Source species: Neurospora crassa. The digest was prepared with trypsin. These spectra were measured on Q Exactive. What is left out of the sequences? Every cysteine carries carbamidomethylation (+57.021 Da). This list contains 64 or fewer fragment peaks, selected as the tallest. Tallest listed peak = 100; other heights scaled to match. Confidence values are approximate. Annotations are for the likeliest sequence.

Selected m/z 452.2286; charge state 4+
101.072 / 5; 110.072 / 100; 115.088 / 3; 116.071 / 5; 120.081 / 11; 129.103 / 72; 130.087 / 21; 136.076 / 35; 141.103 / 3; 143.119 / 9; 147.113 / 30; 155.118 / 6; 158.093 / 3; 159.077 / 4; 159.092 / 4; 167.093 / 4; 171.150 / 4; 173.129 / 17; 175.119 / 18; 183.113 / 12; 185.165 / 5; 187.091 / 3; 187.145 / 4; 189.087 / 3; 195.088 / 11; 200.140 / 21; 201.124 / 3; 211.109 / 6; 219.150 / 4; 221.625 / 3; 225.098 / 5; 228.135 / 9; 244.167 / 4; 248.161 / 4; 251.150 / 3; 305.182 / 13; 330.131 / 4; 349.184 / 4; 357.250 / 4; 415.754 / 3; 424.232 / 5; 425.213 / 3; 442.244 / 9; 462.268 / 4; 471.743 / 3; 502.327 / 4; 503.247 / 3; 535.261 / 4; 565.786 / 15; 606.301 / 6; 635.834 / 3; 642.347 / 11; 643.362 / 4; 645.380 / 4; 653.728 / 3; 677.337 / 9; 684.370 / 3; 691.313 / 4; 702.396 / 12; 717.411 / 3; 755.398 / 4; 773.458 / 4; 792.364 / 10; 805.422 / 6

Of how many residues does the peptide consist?
16 residues in total.

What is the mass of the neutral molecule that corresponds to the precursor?
Neutral mass = 4 × (m/z − 1.00728) = 1804.885 Da.

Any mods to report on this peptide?
No.

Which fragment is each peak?
110.072 immonium H
129.103 y1-18
136.076 immonium Y
147.113 y1
130.087 y1-17
200.140 a2
173.129 internal SI-28
305.182 y3
183.113 internal SI-18
195.088 internal GH
228.135 b2
442.244 y4
211.109 b2-17
805.422 y7
116.071 y2-17^2
424.232 y4-18
248.161 y2
167.093 internal GH-28
159.077 internal GT
471.743 y8^2
635.834 y11^2
221.625 y4^2
201.124 internal SI
425.213 y4-17
251.150 internal IH

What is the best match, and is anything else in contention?
NLNGHTINHYSIHGTK
Estimated confidence: high, 90%

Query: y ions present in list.
y1, y2, y3, y4, y7, y8 and y11.